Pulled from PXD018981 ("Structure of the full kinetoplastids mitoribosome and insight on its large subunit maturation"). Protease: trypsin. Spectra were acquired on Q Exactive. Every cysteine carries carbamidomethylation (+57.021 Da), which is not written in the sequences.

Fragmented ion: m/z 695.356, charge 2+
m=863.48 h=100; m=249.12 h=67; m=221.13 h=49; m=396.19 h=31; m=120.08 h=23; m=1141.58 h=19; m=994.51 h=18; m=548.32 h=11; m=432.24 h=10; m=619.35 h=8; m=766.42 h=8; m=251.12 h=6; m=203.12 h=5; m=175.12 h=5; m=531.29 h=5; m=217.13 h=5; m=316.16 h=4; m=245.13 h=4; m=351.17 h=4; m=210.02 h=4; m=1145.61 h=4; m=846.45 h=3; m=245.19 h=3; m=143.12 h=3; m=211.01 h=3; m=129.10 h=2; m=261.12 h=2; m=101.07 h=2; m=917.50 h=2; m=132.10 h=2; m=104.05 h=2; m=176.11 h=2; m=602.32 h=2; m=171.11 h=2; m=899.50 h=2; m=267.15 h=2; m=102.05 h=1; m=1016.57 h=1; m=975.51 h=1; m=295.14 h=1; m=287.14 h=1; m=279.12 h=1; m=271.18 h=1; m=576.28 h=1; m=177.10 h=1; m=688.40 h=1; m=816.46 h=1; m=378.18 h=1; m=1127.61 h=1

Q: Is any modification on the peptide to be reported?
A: No, there is none to report.

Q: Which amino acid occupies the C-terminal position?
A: R (arginine).

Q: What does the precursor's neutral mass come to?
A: Multiplying (m/z − 1.00728) by 2 gives a neutral mass of 1388.697 Da.

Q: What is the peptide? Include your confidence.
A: TFFMPFAPYIR - confident, 99%

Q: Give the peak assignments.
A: 863.48 -> y7, 249.12 -> b2, 221.13 -> a2, 396.19 -> b3, 120.08 -> imm. F, 1141.58 -> y9, 994.51 -> y8, 548.32 -> y4, 432.24 -> y7^2, 619.35 -> y5, 766.42 -> y6, 251.12 -> int(FM-CO), 175.12 -> y1, 531.29 -> y4-NH3, 217.13 -> int(PF-CO), 316.16 -> int(PFA), 245.13 -> int(PF), 846.45 -> y7-NH3, 261.12 -> int(PY), 104.05 -> imm. M, 602.32 -> y5-NH3, 267.15 -> int(FF-CO), 295.14 -> int(FF), 279.12 -> int(FM), 271.18 -> y2-NH3, 576.28 -> int(PFAPY), 378.18 -> b3-H2O
Looks chimeric with: GLFEKLGATVELI, charge 2, m/z 695.40; its peaks: 132.10 -> y1, 171.11 -> b2, 245.19 -> y2, 688.40 -> b6, 816.46 -> b8, 917.50 -> b9, 1016.57 -> b10, 1145.61 -> b11